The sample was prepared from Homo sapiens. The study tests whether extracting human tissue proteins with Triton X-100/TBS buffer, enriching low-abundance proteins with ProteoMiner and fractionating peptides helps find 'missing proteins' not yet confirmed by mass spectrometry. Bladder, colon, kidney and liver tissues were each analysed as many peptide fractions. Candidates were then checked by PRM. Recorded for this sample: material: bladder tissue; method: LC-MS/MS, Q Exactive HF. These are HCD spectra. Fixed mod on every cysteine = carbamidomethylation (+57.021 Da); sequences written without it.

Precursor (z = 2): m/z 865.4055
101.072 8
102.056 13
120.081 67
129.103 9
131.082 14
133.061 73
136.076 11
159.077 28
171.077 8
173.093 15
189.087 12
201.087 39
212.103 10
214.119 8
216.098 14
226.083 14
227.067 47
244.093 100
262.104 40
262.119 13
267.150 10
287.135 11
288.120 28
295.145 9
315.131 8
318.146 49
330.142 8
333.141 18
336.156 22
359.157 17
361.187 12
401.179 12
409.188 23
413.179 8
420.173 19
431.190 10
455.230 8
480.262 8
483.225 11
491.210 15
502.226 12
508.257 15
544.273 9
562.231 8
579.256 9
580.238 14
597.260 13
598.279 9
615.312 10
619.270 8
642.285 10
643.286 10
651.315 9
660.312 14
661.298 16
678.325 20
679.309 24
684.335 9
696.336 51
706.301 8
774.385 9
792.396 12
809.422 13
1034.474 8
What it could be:
#1 STFFNVLTNSQASAEN - 0.99
Modified residues: none
Chemical formula: C74H112N20O28
Calculated monoisotopic mass: 1728.7955 Da
Error: +0.6 ppm
Explained intensity: 79%
Bond coverage: 12 of 15
Protein's organism: Homo sapiens
Observed mass: 1728.796 Da
Order taken from the database: S1-T2, N5-V6, T8-N9
Fragment matches: Q immonium at 101.072; E immonium at 102.056; F immonium at 120.081; internal AS-CO at 131.082; y1 at 133.061; internal AS at 159.077; b2-H2O at 171.077; internal AE-CO at 173.093; b2 at 189.087; internal AE at 201.087; internal NV at 214.119; internal TN at 216.098; y2-H2O at 244.093; y2 at 262.104; internal FN at 262.119; internal FF-CO at 267.150; internal SQA at 287.135; internal SAE at 288.120; internal FF at 295.145; y3-H2O at 315.131; b3-H2O at 318.146; internal NSQ at 330.142; y3 at 333.141; b3 at 336.156; internal ASAE at 359.157; internal FNV at 361.187; internal NSQA at 401.179; internal FFN at 409.188; y4 at 420.173; internal TNSQ at 431.190; a4 at 455.230; b4 at 483.225; y5 at 491.210; internal FFNV at 508.257; b5-H2O at 579.256; b5-NH3 at 580.238; y6 at 619.270; b6-H2O at 678.325; b6-NH3 at 679.309; b6 at 696.336; y7 at 706.301; b7-NH3 at 792.396; b7 at 809.422; y10 at 1034.474